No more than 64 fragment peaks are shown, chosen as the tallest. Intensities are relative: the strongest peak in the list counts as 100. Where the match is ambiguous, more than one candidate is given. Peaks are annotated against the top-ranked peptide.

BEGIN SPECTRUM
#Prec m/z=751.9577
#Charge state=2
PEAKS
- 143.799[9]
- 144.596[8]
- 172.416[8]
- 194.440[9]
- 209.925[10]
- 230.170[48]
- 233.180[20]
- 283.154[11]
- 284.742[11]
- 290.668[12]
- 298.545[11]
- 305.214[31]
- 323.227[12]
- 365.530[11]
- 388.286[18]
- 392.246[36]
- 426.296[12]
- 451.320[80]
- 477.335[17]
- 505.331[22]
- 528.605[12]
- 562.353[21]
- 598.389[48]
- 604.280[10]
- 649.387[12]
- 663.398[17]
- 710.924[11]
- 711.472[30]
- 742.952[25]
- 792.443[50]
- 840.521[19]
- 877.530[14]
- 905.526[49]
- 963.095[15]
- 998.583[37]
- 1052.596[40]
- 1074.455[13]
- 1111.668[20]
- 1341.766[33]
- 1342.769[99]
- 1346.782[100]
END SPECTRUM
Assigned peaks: 451.32 (y1) | 598.39 (y2) | 711.47 (y3) | 840.52 (y4) | 998.58 (y6) | 1111.67 (y7) | 392.25 (b1) | 505.33 (b2) | 562.35 (b3) | 663.40 (b4) | 792.44 (b5) | 905.53 (b6) | 1052.60 (b7) | 477.34 (a2) | 877.53 (a6) | 742.95 (precursor-H2O^2) | 305.21 (cleaved tag)
ID: (tmtpro)-SLGTELFK(tmtpro) - 99%
Modifications: a TMTpro tag on the N-terminus and a TMTpro tag on K8
Chemical formula: C57[13C]14H117N11[15N]4O19
Error: +0.5 ppm
Explained intensity: 52%
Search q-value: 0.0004
Protein match: Myosin-2 (Myh2, G3UW82)
Taxon: Mus musculus
Neutral mass: 1501.901 Da
Stretches of unproven order: none

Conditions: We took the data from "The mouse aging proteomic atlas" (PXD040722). Sample origin: Mus musculus. Conditions of this sample: strain: C57BL/6J; genotype: wild type; mixed in run: ages 6, 15, 24 and 30 months. Protease used: trypsin. Spectra from Orbitrap Fusion Lumos.